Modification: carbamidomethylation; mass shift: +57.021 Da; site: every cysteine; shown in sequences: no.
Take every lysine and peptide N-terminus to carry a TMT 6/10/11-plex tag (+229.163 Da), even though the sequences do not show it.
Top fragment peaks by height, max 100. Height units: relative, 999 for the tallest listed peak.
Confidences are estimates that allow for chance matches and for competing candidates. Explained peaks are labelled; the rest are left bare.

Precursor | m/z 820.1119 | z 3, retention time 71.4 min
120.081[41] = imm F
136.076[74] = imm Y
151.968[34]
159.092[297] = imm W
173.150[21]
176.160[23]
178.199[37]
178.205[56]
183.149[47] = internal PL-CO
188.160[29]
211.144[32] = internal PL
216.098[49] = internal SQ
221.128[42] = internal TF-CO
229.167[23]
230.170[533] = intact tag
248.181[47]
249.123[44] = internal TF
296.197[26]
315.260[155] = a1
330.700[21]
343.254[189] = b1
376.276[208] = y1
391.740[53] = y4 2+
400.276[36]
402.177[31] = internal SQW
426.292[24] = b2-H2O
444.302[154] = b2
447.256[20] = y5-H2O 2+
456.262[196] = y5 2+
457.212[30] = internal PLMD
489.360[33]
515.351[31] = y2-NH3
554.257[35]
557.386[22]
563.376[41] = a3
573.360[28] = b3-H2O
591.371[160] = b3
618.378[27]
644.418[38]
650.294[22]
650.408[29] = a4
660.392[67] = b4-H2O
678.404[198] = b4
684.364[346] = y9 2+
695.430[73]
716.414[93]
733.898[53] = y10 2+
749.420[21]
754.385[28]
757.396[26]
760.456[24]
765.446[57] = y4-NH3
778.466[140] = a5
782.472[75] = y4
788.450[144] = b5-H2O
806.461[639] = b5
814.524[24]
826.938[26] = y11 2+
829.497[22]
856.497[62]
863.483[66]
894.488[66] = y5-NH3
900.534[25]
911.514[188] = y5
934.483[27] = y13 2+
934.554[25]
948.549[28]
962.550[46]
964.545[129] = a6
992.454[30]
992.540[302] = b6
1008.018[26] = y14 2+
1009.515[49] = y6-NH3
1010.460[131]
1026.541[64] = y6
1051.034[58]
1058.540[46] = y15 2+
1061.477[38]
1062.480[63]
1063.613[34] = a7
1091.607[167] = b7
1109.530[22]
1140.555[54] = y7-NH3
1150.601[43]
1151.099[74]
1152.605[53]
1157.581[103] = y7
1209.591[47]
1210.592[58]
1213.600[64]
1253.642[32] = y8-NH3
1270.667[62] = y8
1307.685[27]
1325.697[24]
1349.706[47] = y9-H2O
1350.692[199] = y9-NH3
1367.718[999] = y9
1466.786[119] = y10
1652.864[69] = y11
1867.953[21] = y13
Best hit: ITFSQWVPLMDESYRK, probability 99%
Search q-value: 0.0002; Organism: Mus musculus

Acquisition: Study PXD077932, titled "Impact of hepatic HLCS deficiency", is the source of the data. The biological source of the sample is Mus musculus. Conditions of this sample: run type: fraction series; material: liver; genotype: Hlcs floxed; time: 24 h fasted; tmt mix: eGFP-injected control and iCre-injected Hlcs liver knockout; fraction: 12. enzyme=trypsin. Precursors were fragmented using HCD; instrument: Orbitrap Fusion Lumos.